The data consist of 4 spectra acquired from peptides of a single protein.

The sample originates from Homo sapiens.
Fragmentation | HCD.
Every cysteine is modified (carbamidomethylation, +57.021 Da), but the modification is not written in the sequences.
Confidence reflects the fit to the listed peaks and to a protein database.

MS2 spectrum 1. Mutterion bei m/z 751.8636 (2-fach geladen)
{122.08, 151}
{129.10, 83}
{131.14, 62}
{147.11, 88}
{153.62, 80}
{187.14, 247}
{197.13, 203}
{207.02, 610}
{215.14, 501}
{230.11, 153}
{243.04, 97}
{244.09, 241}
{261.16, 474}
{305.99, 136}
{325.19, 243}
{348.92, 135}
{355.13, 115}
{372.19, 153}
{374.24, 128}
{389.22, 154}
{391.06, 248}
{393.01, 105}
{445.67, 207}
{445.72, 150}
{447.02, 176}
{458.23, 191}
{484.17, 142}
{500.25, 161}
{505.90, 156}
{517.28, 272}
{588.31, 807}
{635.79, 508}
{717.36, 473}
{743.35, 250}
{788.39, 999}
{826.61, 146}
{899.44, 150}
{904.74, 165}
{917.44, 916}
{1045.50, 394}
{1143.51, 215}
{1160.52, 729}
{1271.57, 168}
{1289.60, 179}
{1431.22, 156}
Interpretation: LTQDQEAEAQQNK
Assignment confidence: confident, 99%
Peaks accounted for: 147.11 [y(1)], 261.16 [y(2)], 389.22 [y(3)], 517.28 [y(4)], 588.31 [y(5)], 717.36 [y(6)], 788.39 [y(7)], 917.44 [y(8)], 1045.50 [y(9)], 1160.52 [y(10)], 215.14 [b(2)], 458.23 [b(4)], 129.10 [y(1)-H2O], 372.19 [y(3)-NH3], 500.25 [y(4)-NH3], 1271.57 [y(11)-NH3], 635.79 [y(11)-H2O++], 197.13 [b(2)-H2O], 325.19 [b(3)-H2O], 187.14 [a(2)], 743.35 [precursor-NH3++], 230.11 [TQ internal], 244.09 [QD internal]

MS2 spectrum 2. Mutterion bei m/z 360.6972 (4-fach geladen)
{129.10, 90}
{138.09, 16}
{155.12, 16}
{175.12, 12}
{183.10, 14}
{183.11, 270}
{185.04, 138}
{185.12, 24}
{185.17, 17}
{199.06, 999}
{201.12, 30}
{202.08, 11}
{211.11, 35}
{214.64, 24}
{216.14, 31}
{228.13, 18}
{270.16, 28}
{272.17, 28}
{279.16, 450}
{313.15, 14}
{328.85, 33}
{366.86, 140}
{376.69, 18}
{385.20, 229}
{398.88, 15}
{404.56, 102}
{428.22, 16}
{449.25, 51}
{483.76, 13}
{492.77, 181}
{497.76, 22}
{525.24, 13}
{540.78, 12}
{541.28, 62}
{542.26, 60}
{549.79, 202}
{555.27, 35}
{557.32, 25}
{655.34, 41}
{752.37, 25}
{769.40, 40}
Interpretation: EVINSKPDERPR
Assignment confidence: confident, 99%
Peaks accounted for: 175.12 [y(1)], 272.17 [y(2)], 214.64 [y(3)++], 557.32 [y(4)], 279.16 [y(4)++], 769.40 [y(6)], 385.20 [y(6)++], 449.25 [y(7)++], 492.77 [y(8)++], 328.85 [y(8)+++], 549.79 [y(9)++], 366.86 [y(9)+++], 404.56 [y(10)+++], 270.16 [y(4)-H2O++], 752.37 [y(6)-NH3], 376.69 [y(6)-NH3++], 483.76 [y(8)-H2O++], 540.78 [y(9)-H2O++], 541.28 [y(9)-NH3++], 211.11 [b(2)-H2O], 201.12 [a(2)], 202.08 [NS internal], 216.14 [SK internal], 228.13 [IN internal], 428.22 [SKPD internal]

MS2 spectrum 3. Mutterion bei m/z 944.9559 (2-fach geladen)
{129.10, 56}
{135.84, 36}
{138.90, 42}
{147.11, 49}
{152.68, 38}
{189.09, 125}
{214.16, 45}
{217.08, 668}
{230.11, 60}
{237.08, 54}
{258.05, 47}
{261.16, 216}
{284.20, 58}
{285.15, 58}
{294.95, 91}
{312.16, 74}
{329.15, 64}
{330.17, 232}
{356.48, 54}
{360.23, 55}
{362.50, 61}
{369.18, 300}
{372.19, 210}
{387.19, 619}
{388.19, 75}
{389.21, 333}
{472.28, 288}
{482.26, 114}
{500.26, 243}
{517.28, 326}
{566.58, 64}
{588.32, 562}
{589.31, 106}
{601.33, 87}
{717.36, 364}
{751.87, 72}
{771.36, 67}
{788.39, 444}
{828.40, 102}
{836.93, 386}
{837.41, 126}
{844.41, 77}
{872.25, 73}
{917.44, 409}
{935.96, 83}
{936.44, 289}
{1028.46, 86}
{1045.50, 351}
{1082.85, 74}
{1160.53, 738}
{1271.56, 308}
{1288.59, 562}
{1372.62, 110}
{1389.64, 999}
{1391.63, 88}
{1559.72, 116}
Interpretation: SELGLTQDQEAEAQQNK
Assignment confidence: confident, 99%
Peaks accounted for: 147.11 [y(1)], 261.16 [y(2)], 389.21 [y(3)], 517.28 [y(4)], 588.32 [y(5)], 717.36 [y(6)], 788.39 [y(7)], 917.44 [y(8)], 1045.50 [y(9)], 1160.53 [y(10)], 1288.59 [y(11)], 1389.64 [y(12)], 751.87 [y(13)++], 1559.72 [y(14)], 836.93 [y(15)++], 217.08 [b(2)], 330.17 [b(3)], 387.19 [b(4)], 601.33 [b(6)], 844.41 [b(8)], 1372.62 [b(13)], 129.10 [y(1)-H2O], 372.19 [y(3)-NH3], 771.36 [y(7)-NH3], 1028.46 [y(9)-NH3], 1271.56 [y(11)-NH3], 828.40 [y(15)-NH3++], 312.16 [b(3)-H2O], 369.18 [b(4)-H2O], 482.26 [b(5)-H2O], 189.09 [a(2)], 935.96 [precursor-H2O++], 936.44 [precursor-NH3++], 230.11 [TQ internal], 284.20 [LGL internal], 329.15 [QEA internal]

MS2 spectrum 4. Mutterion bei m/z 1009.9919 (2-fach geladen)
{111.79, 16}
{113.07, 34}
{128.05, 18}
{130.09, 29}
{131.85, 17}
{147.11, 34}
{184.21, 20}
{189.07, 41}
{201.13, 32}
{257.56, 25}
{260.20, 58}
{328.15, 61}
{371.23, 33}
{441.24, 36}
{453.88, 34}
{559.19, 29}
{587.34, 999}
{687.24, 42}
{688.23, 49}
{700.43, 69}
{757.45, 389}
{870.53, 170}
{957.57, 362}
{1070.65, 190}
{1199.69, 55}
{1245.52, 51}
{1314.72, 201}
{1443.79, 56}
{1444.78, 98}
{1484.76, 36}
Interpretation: GMGTNDEDELSLGLPTELK
Assignment confidence: confident, 99%
Peaks accounted for: 147.11 [y(1)], 260.20 [y(2)], 587.34 [y(5)], 700.43 [y(6)], 757.45 [y(7)], 870.53 [y(8)], 957.57 [y(9)], 1070.65 [y(10)], 1199.69 [y(11)], 1314.72 [y(12)], 189.07 [b(2)], 130.09 [y(1)-NH3], 371.23 [y(3)-H2O], 559.19 [b(6)-NH3], 687.24 [b(7)-H2O], 688.23 [b(7)-NH3], 1245.52 [b(12)-NH3], 201.13 [LS internal], 328.15 [PTE internal], 441.24 [LPTE internal]

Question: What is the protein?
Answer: Reticulophagy regulator 1 (RETREG1, Q9H6L5).

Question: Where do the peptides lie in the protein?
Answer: EVINSKPDERPR (155-166), GMGTNDEDELSLGLPTELK (356-374), SELGLTQDQEAEAQQNK (468-484), LTQDQEAEAQQNK (472-484).

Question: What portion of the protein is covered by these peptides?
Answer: 48 of 497 residues (10%).